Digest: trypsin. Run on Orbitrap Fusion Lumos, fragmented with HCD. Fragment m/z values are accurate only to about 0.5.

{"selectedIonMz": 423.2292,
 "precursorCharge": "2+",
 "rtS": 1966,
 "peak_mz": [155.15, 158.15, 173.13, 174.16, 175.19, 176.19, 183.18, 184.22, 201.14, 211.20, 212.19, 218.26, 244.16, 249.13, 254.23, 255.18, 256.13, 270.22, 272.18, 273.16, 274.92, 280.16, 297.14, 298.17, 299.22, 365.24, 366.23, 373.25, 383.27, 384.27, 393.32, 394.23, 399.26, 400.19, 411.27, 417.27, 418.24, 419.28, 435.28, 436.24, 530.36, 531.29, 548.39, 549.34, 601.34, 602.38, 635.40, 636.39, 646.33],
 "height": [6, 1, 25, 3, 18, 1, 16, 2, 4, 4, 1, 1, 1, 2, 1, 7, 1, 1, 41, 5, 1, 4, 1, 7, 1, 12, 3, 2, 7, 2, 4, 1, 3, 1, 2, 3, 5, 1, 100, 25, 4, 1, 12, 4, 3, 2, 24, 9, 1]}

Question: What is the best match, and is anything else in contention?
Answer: [Gln->pyro-Glu]-QVSIYPR
Probability correct: 0.99
Also possible: none in contention

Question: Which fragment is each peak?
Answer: 435.28 = y(3), 272.18 = y(2), 436.24 = y(3) M+1, 635.40 = y(5), 175.19 = y(1), 183.18 = a(2), 548.39 = y(4), 636.39 = y(5) M+1, 298.17 = b(3), 383.27 = a(4), 255.18 = y(2)-NH3, 418.24 = y(3)-NH3, 280.16 = b(3)-H2O, 211.20 = b(2), 393.32 = b(4)-H2O, 549.34 = y(4) M+1, 530.36 = y(4)-H2O, 417.27 = y(3)-H2O, 411.27 = b(4), 419.28 = y(3)-NH3 M+1

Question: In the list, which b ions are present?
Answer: b2, b3 and b4.